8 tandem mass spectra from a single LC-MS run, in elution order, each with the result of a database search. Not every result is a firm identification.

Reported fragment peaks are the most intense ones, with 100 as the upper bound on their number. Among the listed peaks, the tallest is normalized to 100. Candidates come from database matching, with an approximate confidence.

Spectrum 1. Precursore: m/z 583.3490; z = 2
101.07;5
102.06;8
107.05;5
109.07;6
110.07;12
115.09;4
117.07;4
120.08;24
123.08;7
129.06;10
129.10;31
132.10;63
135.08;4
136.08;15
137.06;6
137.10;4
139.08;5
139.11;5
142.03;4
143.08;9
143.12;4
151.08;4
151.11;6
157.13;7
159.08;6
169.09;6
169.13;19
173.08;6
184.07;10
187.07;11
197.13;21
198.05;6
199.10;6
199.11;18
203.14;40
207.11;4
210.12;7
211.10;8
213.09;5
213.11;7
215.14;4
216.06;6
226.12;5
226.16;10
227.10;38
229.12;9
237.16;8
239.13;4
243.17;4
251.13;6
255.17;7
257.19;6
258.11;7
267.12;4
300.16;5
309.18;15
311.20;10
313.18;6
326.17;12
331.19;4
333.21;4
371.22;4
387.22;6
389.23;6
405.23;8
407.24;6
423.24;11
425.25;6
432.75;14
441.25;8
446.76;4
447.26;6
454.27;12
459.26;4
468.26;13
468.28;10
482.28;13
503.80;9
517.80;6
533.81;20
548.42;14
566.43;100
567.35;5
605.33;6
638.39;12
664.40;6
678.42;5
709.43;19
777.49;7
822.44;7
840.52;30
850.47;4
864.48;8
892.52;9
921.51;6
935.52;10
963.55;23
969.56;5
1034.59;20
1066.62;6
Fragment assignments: 132.10 y1+, 203.14 y2+, 840.52 y8+, 969.56 y9+, 1066.62 y10+, 533.81 y10++, 197.13 b2+, 326.17 b3+, 664.40 b6+, 777.49 b7+, 892.52 b8+, 446.76 b8++, 963.55 b9+, 482.28 b9++, 1034.59 b10+, 517.80 b10++, 169.13 a2+, 258.11 internal DAA, 300.16 internal IDA, 468.28 internal EPKI, 567.35 internal PKIID, 638.39 internal PKIIDA, 678.42 internal PEPKII, 102.06 imm E
Proposed peptide: VPEPKIIDAAL - confident, 99%
PTMs: none
Elemental formula: C54H92N12O16
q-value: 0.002
Neutral mass: 1164.683 Da
Order not fixed by the main ion series: P4-I6

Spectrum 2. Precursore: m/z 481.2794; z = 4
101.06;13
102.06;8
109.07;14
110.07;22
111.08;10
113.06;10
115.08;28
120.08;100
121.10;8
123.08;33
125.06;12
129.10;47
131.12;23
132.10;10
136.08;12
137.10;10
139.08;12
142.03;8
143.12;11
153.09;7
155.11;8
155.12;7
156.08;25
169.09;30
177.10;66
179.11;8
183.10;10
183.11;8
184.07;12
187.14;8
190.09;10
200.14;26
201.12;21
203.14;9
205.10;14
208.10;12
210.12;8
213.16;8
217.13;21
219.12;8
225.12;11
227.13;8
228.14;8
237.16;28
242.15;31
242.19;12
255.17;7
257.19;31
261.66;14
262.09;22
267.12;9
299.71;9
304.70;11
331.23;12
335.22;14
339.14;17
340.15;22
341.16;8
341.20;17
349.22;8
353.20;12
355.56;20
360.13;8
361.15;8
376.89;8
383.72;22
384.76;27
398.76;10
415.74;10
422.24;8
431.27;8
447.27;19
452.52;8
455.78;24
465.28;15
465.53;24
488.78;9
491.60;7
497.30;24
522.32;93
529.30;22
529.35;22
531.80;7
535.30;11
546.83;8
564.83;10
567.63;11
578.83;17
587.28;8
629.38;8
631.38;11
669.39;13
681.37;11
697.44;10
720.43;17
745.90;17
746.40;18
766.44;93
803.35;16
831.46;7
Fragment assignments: 156.08 y1+, 522.32 y4+, 261.66 y4++, 669.39 y5+, 766.44 y6+, 383.72 y6++, 452.52 y15++++, 697.44 b6+, 349.22 b6++, 398.76 b7++, 455.78 b8++, 529.30 b9++, 353.20 b9+++, 578.83 b10++, 304.70 b5-H2O++, 447.27 b8-NH3++, 201.12 a2+, 465.28 p-CH4SO++++, 361.15 internal VNM(ox), 110.07 imm H, 120.08 imm F, 465.53 p-CH4SO++++ isotope
Proposed peptide: DLRKLAVNM(ox)VPFPRLH - confident, 99%
PTMs: oxidation on M9
Elemental formula: C87H144N26O21S
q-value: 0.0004
Neutral mass: 1921.088 Da
Order not fixed by the main ion series: L2-A6, P13-L15

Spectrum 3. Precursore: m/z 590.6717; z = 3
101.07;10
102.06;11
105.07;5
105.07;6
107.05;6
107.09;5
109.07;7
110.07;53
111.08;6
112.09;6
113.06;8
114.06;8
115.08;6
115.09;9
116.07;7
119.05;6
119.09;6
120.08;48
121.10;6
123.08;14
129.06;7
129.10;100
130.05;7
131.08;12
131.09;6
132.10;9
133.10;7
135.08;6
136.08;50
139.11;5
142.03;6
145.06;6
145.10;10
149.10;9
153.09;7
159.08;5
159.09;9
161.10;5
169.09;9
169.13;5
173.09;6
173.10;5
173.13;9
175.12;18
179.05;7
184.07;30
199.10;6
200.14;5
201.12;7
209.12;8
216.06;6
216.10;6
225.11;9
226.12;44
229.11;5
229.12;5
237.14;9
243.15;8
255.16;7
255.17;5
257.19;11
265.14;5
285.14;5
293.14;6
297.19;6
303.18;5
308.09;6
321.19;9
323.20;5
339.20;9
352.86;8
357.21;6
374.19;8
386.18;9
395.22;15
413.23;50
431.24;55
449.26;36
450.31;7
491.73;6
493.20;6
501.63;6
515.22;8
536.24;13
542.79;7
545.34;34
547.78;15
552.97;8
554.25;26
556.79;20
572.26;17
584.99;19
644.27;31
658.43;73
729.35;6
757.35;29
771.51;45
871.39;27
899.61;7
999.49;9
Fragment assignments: 132.10 y1+, 545.34 y5+, 658.43 y6+, 771.51 y7+, 899.61 y8+, 450.31 y8++, 386.18 b3+, 515.22 b4+, 644.27 b5+, 757.35 b6+, 871.39 b7+, 999.49 b8+, 556.79 b9++, 491.73 b8-NH3++, 547.78 b9-H2O++, 729.35 a6+, 584.99 p-NH3+++, 102.06 imm E, 112.09 imm R-NH3
Proposed peptide: RNDEELNKLLGRVTI - confident, 99%
PTMs: none
Elemental formula: C75H132N24O25
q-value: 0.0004
Neutral mass: 1768.993 Da
Order not fixed by the main ion series: R1-D3, G11-T14

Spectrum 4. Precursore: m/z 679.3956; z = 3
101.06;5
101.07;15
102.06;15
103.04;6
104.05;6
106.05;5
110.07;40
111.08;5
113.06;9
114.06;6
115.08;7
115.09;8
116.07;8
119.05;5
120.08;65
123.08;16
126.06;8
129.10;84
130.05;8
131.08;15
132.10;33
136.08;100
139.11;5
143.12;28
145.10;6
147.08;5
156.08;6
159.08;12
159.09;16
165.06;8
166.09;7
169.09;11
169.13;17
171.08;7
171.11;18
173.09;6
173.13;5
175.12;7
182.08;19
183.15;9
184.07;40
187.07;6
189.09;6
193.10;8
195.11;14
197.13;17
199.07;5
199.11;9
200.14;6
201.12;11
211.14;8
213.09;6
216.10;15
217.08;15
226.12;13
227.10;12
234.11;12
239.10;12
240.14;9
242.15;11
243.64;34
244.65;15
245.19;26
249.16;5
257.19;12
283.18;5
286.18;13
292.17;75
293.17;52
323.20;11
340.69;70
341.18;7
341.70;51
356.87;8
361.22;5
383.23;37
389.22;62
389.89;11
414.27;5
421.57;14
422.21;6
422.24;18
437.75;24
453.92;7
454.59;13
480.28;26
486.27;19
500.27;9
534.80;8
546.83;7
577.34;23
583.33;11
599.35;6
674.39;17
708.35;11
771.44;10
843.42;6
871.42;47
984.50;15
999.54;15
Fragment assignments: 132.10 y1+, 195.11 b2+, 292.17 b3+, 389.22 b4+, 486.27 b5+, 583.33 b6+, 361.22 a4+
Proposed peptide: PPPPPPPPPPAPRGRTPPTL - likely, 80%; or another sequence or form - unlikely, 20%
Neutral mass: 2035.165 Da

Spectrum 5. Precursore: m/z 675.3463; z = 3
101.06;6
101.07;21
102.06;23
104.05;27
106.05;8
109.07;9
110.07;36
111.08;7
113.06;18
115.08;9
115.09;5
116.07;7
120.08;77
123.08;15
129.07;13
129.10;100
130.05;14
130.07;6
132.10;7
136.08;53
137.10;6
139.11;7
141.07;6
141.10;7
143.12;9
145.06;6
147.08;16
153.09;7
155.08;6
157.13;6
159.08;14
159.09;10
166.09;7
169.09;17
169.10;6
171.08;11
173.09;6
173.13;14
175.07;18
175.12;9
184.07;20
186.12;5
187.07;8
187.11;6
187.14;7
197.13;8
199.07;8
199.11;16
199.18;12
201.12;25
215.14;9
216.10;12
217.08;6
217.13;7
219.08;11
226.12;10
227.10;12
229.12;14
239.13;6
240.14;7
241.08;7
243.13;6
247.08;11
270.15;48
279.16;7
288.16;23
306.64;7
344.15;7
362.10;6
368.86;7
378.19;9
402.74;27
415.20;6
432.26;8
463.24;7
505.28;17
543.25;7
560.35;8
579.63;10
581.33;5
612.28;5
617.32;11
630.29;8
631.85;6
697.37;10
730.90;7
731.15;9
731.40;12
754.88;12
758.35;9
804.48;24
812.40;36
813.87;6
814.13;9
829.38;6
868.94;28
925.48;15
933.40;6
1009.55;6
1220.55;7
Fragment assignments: 106.05 y1+, 432.26 y4+, 560.35 y5+, 804.48 y7+, 402.74 y7++, 581.33 y10++, 631.85 y11++, 697.37 y12++, 754.88 y13++, 812.40 y14++, 868.94 y15++, 579.63 y15+++, 925.48 y16++, 617.32 y16+++, 175.07 b2+, 288.16 b3+, 1220.55 b11+, 187.11 y2-H2O+, 270.15 b3-H2O+, 147.08 a2+, 344.15 internal LDD, 362.10 internal DDM, 104.05 imm M, 120.08 imm F
Proposed peptide: SSLLDDMTKNDPFKARVS - confident, 99%
PTMs: none
Elemental formula: C86H142N24O30S
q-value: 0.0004
Neutral mass: 2023.017 Da
Order not fixed by the main ion series: K9-D11, P12-F13, A15-V17

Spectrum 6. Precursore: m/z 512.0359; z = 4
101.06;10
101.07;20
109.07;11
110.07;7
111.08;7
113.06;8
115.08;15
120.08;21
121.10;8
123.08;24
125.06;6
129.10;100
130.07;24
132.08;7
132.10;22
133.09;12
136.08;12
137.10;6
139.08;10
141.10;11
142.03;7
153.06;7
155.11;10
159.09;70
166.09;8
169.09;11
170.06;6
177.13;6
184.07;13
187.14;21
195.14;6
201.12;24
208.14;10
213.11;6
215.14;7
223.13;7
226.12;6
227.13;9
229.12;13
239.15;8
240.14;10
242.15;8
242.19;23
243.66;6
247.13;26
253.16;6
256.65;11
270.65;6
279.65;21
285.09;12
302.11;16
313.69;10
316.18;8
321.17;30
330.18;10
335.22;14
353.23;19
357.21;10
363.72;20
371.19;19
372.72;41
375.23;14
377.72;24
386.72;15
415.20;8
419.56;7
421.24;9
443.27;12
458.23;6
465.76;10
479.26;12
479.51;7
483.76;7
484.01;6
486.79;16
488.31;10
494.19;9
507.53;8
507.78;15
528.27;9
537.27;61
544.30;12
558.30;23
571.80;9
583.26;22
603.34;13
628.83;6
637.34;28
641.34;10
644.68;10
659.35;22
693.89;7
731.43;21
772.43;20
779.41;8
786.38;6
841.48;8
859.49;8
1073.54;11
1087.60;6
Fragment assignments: 132.10 y1+, 247.13 y2+, 375.23 y3+, 488.31 y4+, 603.34 y5+, 731.43 y6+, 859.49 y7+, 486.79 y8++, 1087.60 y9+, 544.30 y9++, 637.34 y10++, 693.89 y11++, 443.27 b4+, 558.30 b5+, 279.65 b5++, 659.35 b6+, 330.18 b6++, 772.43 b7+, 386.72 b7++, 1073.54 b9+, 537.27 b9++, 779.41 b13++, 229.12 y2-H2O+, 357.21 y3-H2O+, 841.48 y7-H2O+, 421.24 y7-H2O++, 628.83 y10-NH3++, 270.65 b5-H2O++, 641.34 b6-H2O+, 321.17 b6-H2O++, 377.72 b7-H2O++, 528.27 b9-H2O++, 507.53 p-H2O++++, 507.78 p-NH3++++, 187.14 internal TL-CO, 215.14 internal TL, 242.15 internal IQ, 242.19 internal LK, 302.11 internal WD, 415.20 internal LWD, 101.07 imm Q, 159.09 imm W
Proposed peptide: RKSADTLWDIQKDLKDL - confident, 99%
PTMs: none
Elemental formula: C90H149N25O29
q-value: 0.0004
Neutral mass: 2044.114 Da
Order not fixed by the main ion series: R1-A4

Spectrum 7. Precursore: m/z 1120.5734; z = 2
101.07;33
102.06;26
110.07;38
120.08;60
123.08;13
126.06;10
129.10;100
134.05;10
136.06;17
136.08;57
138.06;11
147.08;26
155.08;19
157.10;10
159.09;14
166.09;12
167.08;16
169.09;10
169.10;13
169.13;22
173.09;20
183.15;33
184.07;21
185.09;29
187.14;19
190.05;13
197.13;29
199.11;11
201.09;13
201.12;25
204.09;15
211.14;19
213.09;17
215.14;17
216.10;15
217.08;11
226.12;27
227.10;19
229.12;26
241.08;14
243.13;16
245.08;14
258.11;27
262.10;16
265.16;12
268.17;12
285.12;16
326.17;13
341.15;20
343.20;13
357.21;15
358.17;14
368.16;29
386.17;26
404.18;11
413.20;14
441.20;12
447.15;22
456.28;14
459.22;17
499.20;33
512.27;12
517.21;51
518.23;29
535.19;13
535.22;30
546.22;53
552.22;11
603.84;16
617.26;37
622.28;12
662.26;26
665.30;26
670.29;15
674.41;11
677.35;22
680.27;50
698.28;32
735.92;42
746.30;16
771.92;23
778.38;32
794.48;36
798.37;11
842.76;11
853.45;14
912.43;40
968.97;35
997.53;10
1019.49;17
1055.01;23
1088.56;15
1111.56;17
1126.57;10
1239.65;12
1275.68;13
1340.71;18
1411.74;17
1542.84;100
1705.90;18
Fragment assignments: 674.41 y6+, 1275.68 y11+, 1542.84 y14+, 771.92 y14++, 1705.90 y15+, 853.45 y15++, 404.18 b5+, 535.22 b6+, 698.28 b7+, 912.43 b17++, 968.97 b18++, 1019.49 b19++, 1055.01 b20++, 184.07 b3-H2O+, 285.12 b4-H2O+, 386.17 b5-H2O+, 517.21 b6-H2O+, 680.27 b7-H2O+, 670.29 a7+, 1111.56 p-H2O++, 216.10 internal GGT, 268.17 internal PGI, 101.07 imm Q, 102.06 imm E, 136.08 imm Y
Proposed peptide: SGGTTMYPGIADRMQKEITAL - probable, 90%
PTMs: none
Elemental formula: C95H158N26O32S2
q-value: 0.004
Neutral mass: 2239.132 Da
Order not fixed by the main ion series: S1-T5, P8-I10, A11-Q15, K16-E17

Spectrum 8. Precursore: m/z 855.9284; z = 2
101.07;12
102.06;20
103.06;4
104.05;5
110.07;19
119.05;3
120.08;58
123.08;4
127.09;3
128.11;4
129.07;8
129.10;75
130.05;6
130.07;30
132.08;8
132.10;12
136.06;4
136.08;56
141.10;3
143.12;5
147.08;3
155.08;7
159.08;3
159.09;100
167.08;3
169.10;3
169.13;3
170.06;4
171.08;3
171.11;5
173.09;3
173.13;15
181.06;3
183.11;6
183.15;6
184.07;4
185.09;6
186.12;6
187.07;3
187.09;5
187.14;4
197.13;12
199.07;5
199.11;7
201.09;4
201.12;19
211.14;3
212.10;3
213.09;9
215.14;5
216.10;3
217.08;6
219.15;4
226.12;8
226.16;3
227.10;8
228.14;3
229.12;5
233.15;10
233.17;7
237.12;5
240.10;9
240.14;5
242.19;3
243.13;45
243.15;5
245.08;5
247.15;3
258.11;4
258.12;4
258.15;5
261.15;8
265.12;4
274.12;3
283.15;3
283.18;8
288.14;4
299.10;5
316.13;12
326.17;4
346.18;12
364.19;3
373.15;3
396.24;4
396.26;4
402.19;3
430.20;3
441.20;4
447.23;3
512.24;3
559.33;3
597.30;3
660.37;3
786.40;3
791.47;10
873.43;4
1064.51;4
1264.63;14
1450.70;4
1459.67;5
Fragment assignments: 132.10 y1+, 261.15 y2+, 447.23 y3+, 201.12 b2+, 364.19 b3+, 597.30 b10++, 1264.63 b11+, 1450.70 b12+, 243.13 y2-H2O+, 183.11 b2-H2O+, 346.18 b3-H2O+, 173.13 a2+, 326.17 internal PDI, 373.15 internal DAW, 441.20 internal PDID, 512.24 internal PDIDA, 102.06 imm E, 120.08 imm F, 136.08 imm Y, 159.09 imm W
Proposed peptide: VTYFNKPDIDAWEL - probable, 90%
PTMs: none
Elemental formula: C81H115N17O24
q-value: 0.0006
Neutral mass: 1709.842 Da
Order not fixed by the main ion series: V1-T2, F4-D10

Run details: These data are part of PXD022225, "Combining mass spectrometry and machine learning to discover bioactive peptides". The sample is from Mus musculus. Note that the peptides were measured with no protease digestion. Fragmentation = HCD.